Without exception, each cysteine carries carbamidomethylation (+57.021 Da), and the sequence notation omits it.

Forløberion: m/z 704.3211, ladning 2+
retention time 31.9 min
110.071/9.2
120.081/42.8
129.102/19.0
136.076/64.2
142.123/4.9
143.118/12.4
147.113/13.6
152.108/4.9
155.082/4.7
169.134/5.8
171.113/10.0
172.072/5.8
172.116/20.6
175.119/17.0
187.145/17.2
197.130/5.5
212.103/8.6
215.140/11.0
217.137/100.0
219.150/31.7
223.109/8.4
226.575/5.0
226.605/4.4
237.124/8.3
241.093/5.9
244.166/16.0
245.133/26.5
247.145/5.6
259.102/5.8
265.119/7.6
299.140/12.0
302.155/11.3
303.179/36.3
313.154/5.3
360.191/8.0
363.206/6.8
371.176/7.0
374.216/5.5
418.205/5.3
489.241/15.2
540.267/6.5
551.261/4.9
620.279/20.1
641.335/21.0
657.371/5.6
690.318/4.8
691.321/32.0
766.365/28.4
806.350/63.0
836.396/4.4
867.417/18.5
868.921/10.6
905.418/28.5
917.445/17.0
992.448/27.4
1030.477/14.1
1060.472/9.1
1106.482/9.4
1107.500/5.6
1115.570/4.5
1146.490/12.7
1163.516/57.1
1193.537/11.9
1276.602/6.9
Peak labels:
- y1 +R, 175.119
- y3 +GA, 303.179
- y4 +D, 418.205
- y5 +A, 489.241
- y6 +M, 620.279
- y7 +A, 691.321
- y8 +D, 806.350
- y9 +V, 905.418
- y10 +S, 992.448
- y11 +N, 1106.482
- y12 +G, 1163.516
- y13 +L, 1276.602
- b2 +ML, 245.133
- b3 +G, 302.155
- y12-NH3, 1146.490
- a2, 217.137
- internal-LG-CO, 143.118
- internal-LG, 171.113
- internal-GN, 172.072
- internal-GNS-H2O, 241.093
- internal-GNS, 259.102
First choice: MLGNSVDAMADGAR
Posterior probability: 99%
Not ruled out: none
Modifications: none | Chemical formula: C55H94N18O21S2 | Theoretical neutral mass: 1406.6282 Da | Mass error: -0.4 ppm | Matched intensity: 49% | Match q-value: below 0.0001

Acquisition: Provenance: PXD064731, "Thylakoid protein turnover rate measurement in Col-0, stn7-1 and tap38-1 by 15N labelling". Species: Arabidopsis thaliana. Conditions of this sample: strain: Col-0; genotype: wild type; treatment: 15N metabolic labelling. Cleavage enzyme: trypsin. The fragmentation method was HCD, and the measurements were made on Orbitrap Exploris 240.